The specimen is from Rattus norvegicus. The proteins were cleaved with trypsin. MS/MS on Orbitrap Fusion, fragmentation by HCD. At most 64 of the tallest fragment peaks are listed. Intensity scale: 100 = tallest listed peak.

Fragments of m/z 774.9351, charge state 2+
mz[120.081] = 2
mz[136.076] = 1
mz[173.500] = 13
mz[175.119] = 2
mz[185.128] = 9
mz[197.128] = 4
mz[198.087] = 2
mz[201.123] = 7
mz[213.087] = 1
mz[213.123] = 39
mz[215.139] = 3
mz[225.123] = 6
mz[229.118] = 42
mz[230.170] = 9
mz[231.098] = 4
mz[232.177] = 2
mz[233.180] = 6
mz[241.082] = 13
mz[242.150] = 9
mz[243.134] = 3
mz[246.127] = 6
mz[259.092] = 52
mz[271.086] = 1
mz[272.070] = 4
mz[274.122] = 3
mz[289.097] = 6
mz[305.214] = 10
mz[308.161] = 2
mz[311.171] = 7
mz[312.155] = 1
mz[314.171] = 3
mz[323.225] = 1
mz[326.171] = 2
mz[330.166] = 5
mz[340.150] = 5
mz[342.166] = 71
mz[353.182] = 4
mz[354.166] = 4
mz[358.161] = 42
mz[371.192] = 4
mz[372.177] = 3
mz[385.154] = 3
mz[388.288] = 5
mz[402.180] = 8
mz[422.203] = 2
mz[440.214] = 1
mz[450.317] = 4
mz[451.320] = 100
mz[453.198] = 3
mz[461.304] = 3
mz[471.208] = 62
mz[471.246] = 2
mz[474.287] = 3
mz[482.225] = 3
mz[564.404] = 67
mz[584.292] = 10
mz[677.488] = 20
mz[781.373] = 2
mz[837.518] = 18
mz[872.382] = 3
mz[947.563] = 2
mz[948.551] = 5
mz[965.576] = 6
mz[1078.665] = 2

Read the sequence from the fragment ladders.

The precursor is at m/z 774.9351, its charge is 2+, and its neutral mass is 1547.856 Da.

y series | from C-terminus | start H2O + H+ (19.018):
y1 451.320: +432.302 = K(+304.21)
y2 564.404: +113.084 = L/I
y3 677.488: +113.084 = L/I
y4 837.518: +160.030 = C(+57.02)
y5 965.576: +128.058 = Q
y6 1078.665: +113.089 = L/I
Beyond the last y ion, up to the whole peptide (MH+): 470.20 = an unread stretch

b ladder from the N-terminus, baseline proton = 1.007:
b(n) 213.123: +212.116 = an unread stretch
b(n) 342.166: +129.043 = E
b(n) 471.208: +129.042 = E
b(n) 584.292: +113.084 = L/I
b(n) 872.382: +288.090 = a gap, perhaps C(+57.02) + Q
From the last b ion to the whole peptide (MH+ - H2O): 658.47 = an unread stretch

Reading, N- to C-terminus: (212.116 Da)EELQC[Carbamidomethyl]LLK[TMTpro] (unresolved stretches are given as masses). Leu and Ile weigh the same, so both are written L.

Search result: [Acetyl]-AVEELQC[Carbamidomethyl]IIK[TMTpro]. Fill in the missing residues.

The gap of 212.116 is [Acetyl]-AV, calculated 212.116.
The peptide's calculated mass is 1547.855 Da.

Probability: 99%
Annotated peaks: 451.320: y1 | 342.166: b3 | 564.404: y2 | 471.208: b4 | 259.092: int(EE) | 229.118: int(VE) | 358.161: int(VEE) | 213.123: b2 | 677.488: y3 | 837.518: y4 | 241.082: int(EE-18) | 584.292: b5 | 305.214: tag ion | 185.128: a2 | 242.150: int(LQ) | 402.180: int(LQC[Carbamidomethyl]) | 201.123: int(VE-28) | 246.127: int(C[Carbamidomethyl]I-28) | 225.123: int(EL-18) | 289.097: int(QC[Carbamidomethyl]) | 965.576: y5 | 948.551: y5-17 | 340.150: int(VEE-18) | 354.166: int(EEL-18) | 353.182: int(ELQ-18) | 231.098: int(EE-28) | 371.192: int(ELQ) | 872.382: b7 | 274.122: int(C[Carbamidomethyl]I) | 372.177: int(EEL) | 314.171: a3 | 215.139: int(EL-28) | 453.198: b4-18 | 243.134: int(EL) | 471.246: int(VEEL) | 1078.665: y6